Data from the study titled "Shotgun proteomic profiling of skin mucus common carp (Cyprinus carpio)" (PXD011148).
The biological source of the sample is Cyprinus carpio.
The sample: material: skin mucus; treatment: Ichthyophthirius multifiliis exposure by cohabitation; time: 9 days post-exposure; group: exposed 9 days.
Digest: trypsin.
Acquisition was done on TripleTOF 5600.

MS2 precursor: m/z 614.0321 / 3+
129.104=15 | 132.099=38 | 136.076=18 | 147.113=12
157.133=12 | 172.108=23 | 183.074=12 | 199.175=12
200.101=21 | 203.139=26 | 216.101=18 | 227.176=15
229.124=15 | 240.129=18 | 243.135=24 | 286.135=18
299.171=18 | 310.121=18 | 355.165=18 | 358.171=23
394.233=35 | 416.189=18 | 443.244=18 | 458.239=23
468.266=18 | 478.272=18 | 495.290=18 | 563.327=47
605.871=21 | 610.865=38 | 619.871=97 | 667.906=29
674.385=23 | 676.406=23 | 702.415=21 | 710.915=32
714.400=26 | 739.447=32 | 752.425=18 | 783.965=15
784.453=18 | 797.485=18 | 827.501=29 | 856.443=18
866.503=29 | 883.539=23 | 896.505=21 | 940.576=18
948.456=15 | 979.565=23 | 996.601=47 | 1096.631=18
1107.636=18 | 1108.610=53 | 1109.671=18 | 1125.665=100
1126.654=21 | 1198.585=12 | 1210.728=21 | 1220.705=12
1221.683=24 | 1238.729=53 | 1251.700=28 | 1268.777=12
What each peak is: 203.139 -> y2 +AL; 200.101 -> b2 +QA; 299.171 -> b3 +V; 883.539 -> b8; 996.601 -> b9 +I; 1125.665 -> b10 +E; 563.327 -> b10^2; 1238.729 -> b11 +I; 619.871 -> b11^2; 676.406 -> b12^2 +I; 783.965 -> b15^2 +SGA; 183.074 -> b2-NH3; 495.290 -> b5-H2O; 752.425 -> b7-H2O; 866.503 -> b8-NH3; 979.565 -> b9-NH3; 1107.636 -> b10-H2O; 1108.610 -> b10-NH3; 1220.705 -> b11-H2O; 610.865 -> b11-H2O^2; 667.906 -> b12-NH3^2; 710.915 -> b13-H2O^2; 739.447 -> b14-H2O^2; 172.108 -> a2; 227.176 -> int LI; 243.135 -> int EL
Putative peptide: QAVITKELIEIISGAAAL (confidence 0.99)
Modified residues: none
Calculated monoisotopic mass: 1839.0717 Da
Backbone bonds with an ion: 9 of 17
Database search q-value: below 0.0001
Order taken from the database: Q1-A2, I4-L8, S13-A15, A17-L18